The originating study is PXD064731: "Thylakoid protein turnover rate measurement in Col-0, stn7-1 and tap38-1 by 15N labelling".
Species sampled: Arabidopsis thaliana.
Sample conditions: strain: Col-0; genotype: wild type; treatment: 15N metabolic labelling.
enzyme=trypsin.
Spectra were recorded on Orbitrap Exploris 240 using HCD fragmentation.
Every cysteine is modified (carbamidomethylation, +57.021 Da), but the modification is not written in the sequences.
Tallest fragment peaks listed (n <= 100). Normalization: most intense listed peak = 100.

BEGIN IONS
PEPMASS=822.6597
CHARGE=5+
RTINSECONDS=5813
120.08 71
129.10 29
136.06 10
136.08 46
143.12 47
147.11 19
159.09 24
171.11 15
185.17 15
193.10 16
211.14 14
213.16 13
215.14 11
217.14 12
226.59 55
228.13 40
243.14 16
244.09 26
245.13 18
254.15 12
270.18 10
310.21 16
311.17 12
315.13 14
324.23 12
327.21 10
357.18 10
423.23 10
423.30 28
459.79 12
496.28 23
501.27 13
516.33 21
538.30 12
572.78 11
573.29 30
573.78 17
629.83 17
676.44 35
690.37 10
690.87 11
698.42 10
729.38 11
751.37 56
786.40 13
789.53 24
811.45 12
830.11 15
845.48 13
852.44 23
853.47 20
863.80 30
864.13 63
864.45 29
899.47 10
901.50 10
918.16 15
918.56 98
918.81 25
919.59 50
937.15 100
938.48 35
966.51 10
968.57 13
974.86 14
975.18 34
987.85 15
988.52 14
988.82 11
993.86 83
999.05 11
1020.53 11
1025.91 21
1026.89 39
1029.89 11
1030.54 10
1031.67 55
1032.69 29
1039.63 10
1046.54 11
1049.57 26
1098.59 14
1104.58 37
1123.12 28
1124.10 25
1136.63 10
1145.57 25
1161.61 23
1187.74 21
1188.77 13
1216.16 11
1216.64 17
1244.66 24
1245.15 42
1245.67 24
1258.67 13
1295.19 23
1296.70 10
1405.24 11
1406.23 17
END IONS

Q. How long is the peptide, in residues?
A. It has 36 residues.

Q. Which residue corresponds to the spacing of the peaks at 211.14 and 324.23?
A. gap=113.09; residue=leucine or isoleucine (L/I); residue mass=113.08

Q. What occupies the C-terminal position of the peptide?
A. Lysine (K).

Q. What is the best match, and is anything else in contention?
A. LPLVPGVLELVGIGYTGWFTYKNLVFKPDREALFEK
Reliability: very strong
Other possibilities: nothing close

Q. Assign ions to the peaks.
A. 120.08 is Imm-F, 129.10 is y1-H2O, 136.08 is Imm-Y, 147.11 is y1, 159.09 is Imm-W, 211.14 is b2, 228.13 is int. GIG, 254.15 is int. VPG, 270.18 is int. GVL, 310.21 is int. PLV, 324.23 is b3, 327.21 is int. NLV, 423.23 is y3, 423.30 is b4, 676.44 is b7, 690.37 is y11 2+, 690.87 is y11 2+ isotope, 789.53 is b8, 830.11 is y20 3+, 853.47 is y14 2+, 863.80 is y21 3+, 864.13 is y21 3+ isotope, 918.16 is y22 3+, 918.56 is b9, 937.15 is y23 3+, 974.86 is y24 3+, 993.86 is y25 3+, 999.05 is y16 2+, 1026.89 is y26 3+, 1031.67 is b10, 1049.57 is y17 2+, 1104.58 is y9, 1123.12 is y18 2+, 1187.74 is b12, 1216.16 is y19 2+, 1244.66 is y20 2+, 1245.15 is y20 2+ isotope, 1295.19 is y21 2+, 1405.24 is y23 2+

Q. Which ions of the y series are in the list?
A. y1, y3, y9, y11, y14, y16, y17, y18, y19, y20, y21, y22, y23, y24, y25 and y26.

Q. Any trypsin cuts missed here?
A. 2 skipped, after K22 and R30.

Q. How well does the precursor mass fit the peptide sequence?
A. m/z (calc) = 822.6561; error = +4.4 ppm.